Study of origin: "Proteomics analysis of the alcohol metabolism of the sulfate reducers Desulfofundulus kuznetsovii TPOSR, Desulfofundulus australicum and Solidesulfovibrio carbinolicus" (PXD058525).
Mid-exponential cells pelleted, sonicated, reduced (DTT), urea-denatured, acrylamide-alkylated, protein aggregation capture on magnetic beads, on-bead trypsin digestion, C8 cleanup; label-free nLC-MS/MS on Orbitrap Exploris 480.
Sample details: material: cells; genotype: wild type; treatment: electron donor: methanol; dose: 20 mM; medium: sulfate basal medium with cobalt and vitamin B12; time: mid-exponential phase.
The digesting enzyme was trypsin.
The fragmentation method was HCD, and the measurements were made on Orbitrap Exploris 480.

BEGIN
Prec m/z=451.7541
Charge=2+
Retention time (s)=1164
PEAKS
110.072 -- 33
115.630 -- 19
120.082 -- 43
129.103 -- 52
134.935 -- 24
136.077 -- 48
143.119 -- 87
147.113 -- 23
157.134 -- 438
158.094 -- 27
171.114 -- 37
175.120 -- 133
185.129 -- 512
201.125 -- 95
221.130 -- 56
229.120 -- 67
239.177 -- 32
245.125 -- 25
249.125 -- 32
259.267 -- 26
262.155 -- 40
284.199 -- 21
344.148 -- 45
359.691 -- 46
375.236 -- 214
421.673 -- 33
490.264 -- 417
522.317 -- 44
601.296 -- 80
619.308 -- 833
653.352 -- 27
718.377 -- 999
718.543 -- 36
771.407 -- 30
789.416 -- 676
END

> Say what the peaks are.
175.120 y1; 262.155 y2; 375.236 y3; 490.264 y4; 619.308 y5; 718.377 y6; 359.691 y6^2; 789.416 y7; 185.129 b2; 284.199 b3; 158.094 y1-NH3; 245.125 y2-NH3; 601.296 y5-H2O; 771.407 y7-H2O; 157.134 a2; 143.119 AV-CO internal; 171.114 AV internal; 201.125 IS internal; 229.120 VE internal; 344.148 VED internal

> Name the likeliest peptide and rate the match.
LAVEDISR
P(correct): 99%
Alternative assignments: nothing close

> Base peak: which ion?
It is y6 at m/z 718.377: the last 6 residues (VEDISR), charge 1+.

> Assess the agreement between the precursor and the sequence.
With a calculated m/z of 451.7507, the error comes to +7.5 ppm.

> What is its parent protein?
Dephospho-CoA kinase (coaE, A0A4P6HKU9, Solidesulfovibrio carbinolicus), residues 33 to 40.

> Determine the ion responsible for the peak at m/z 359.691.
That peak, m/z 359.691, is y6^2: the last 6 residues (VEDISR), charge 2+.